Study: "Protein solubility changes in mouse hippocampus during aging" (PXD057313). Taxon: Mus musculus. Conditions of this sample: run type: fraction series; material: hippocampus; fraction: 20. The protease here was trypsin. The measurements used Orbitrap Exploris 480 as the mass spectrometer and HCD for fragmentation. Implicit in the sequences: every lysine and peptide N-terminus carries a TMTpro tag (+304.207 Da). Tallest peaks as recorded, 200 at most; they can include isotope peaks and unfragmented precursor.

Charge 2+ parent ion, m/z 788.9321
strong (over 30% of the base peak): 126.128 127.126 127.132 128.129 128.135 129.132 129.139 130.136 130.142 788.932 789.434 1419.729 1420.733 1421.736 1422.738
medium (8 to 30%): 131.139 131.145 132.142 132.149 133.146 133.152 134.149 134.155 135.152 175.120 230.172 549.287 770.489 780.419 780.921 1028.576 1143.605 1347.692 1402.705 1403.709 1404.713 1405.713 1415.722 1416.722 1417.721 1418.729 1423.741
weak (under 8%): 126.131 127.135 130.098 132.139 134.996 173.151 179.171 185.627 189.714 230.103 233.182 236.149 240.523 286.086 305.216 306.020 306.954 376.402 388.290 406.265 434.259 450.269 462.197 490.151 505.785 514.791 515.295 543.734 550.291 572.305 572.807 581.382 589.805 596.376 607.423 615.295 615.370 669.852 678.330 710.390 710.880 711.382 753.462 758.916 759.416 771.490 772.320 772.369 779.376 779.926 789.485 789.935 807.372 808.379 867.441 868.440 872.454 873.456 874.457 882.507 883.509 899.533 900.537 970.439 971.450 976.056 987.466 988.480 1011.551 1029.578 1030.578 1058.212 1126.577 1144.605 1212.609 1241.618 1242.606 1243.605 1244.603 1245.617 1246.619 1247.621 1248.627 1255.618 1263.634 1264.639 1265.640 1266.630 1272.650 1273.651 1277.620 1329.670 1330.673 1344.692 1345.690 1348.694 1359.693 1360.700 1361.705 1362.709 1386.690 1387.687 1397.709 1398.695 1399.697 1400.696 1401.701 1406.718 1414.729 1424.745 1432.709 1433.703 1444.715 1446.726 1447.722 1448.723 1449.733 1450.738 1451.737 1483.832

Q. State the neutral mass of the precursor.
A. That works out to 1575.850 Da: (m/z − 1.00728) × 2.

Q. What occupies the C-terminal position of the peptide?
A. The residue is arginine (R).

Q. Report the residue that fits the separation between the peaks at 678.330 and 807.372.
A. The match is glutamate (E): gap 129.042, residue mass 129.043.

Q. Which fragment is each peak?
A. 126.128 (reporter), 126.131 (reporter), 127.126 (reporter), 127.132 (reporter), 127.135 (reporter), 128.129 (reporter), 128.135 (reporter), 129.132 (reporter), 129.139 (reporter), 130.136 (reporter), 130.142 (reporter), 131.139 (reporter), 131.145 (reporter), 132.139 (reporter), 132.142 (reporter), 132.149 (reporter), 133.146 (reporter), 133.152 (reporter), 134.149 (reporter), 134.155 (reporter), 135.152 (reporter), 175.120 (y1), 305.216 (tag ion), 406.265 (a1), 434.259 (b1), 450.269 (y4^2+), 505.785 (y5-H2O^2+), 514.791 (y5^2+), 515.295 (y5^2+ M+1), 549.287 (b2), 550.291 (b2 M+1), 572.305 (y6^2+), 572.807 (y6^2+ M+1), 607.423 (y2), 678.330 (b3), 753.462 (y3-NH3), 770.489 (y3), 771.490 (y3 M+1), 779.376 (a4), 779.926 (precursor-H2O^2+), 780.419 (precursor-NH3^2+), 780.921 (precursor-NH3^2+ M+1), 788.932 (precursor^2+), 789.434 (precursor^2+ M+1), 789.935 (precursor^2+ M+2), 807.372 (b4), 808.379 (b4 M+1), 882.507 (y4-NH3), 899.533 (y4), 900.537 (y4 M+1), 970.439 (b5), 971.450 (b5 M+1), 1011.551 (y5-NH3), 1028.576 (y5), 1029.578 (y5 M+1), 1030.578 (y5 M+2), 1126.577 (y6-NH3), 1143.605 (y6), 1144.605 (y6 M+1)

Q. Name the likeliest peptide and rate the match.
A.
#1 EDEEYKR (confident)

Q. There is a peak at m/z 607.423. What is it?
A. The annotation at m/z 607.423 is y2, which stands for the last 2 residues (KR), charge 1+.

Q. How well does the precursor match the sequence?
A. Taking 788.9268 as the calculated m/z, the error equals +6.8 ppm.